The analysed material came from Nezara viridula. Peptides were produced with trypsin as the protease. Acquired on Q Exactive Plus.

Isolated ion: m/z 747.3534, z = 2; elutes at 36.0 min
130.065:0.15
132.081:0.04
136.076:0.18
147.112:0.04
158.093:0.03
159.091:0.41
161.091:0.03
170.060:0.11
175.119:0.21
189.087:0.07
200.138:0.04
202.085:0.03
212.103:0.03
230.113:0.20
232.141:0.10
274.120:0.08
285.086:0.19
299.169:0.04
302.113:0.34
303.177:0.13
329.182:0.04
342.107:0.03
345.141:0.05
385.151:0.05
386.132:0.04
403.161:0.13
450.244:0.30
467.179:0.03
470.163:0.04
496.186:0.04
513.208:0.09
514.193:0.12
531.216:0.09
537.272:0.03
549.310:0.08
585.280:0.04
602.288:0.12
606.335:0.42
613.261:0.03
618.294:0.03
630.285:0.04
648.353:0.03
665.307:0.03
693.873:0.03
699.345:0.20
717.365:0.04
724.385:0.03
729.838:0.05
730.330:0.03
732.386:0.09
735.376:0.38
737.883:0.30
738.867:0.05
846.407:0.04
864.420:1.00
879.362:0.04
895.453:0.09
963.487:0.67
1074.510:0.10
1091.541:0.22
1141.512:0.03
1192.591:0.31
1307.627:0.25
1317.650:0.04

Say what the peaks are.
158.093: y1-NH3
159.091: immonium W
175.119: y1
212.103: internal TQ-H2O
230.113: internal TQ
232.141: y2
274.120: a2
302.113: b2
303.177: y3
329.182: internal TQV
345.141: internal DTQ
385.151: b3-H2O
403.161: b3
450.244: y4
513.208: b4-H2O
514.193: b4-NH3
531.216: b4
537.272: y10-H2O^2
549.310: y5
602.288: a5
606.335: y6
613.261: b5-NH3
630.285: b5
717.365: y7-H2O
735.376: y7
846.407: y8-H2O
864.420: y8
963.487: y9
1074.510: y10-NH3
1091.541: y10
1192.591: y11
1307.627: y12

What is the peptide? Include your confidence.
WDTQVEEGVFAGR (confident)

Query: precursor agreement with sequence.
theoretical_mz=747.3546; error=-1.6 ppm.

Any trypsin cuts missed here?
No missed cleavages.